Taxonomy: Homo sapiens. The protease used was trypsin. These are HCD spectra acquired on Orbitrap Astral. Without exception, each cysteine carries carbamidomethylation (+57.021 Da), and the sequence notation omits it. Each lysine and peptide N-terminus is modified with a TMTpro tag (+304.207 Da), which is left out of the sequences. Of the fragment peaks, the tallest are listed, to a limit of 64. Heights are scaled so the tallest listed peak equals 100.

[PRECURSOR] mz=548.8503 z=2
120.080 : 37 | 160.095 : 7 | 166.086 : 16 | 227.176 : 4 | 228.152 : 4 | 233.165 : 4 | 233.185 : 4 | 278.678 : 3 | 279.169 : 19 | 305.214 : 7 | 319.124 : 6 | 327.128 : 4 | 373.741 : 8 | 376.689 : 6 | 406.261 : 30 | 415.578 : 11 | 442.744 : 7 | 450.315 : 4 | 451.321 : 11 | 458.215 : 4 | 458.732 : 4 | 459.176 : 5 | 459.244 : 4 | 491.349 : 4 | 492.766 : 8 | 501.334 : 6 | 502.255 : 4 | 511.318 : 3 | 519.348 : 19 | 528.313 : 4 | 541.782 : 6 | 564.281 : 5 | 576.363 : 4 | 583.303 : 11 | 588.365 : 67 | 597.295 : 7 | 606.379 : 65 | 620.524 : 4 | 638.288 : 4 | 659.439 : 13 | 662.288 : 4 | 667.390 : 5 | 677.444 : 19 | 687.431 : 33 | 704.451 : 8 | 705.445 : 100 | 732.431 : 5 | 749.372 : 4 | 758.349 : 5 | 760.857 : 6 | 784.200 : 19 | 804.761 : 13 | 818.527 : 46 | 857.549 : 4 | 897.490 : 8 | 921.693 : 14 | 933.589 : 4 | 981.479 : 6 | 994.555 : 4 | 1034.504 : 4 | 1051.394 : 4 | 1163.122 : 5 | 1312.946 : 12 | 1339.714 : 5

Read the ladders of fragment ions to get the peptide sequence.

Neutral precursor mass: 1095.686 Da, from m/z 548.8503 at charge 2+.

b ions, from the N-terminus, starting at a proton (1.007):
b1 406.261: +405.254 = T with the terminal +304.21
b2 519.348: +113.087 = L/I
b3 606.379: +87.031 = S
b4 705.445: +99.066 = V
b5 818.527: +113.082 = L/I
Last b ion to MH+ minus water: 260.16 = a gap that could be F + L/I

These singly charged ions give only part of the sequence: TLSVL<260.16>. Mass does not tell L from I, so L stands for either.

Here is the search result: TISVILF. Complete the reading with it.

260.16 Da is LF, whose residues add up to 260.152.
The peptide's calculated mass is 1095.686 Da.

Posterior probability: 0.99
Assigned peaks: 705.445 is b4, 588.365 is b3-H2O, 606.379 is b3, 818.527 is b5, 120.080 is F immonium, 687.431 is b4-H2O, 406.261 is b1, 519.348 is b2, 279.169 is y2, 166.086 is y1, 305.214 is cleaved tag, 501.334 is b2-H2O, 227.176 is internal IL, 491.349 is a2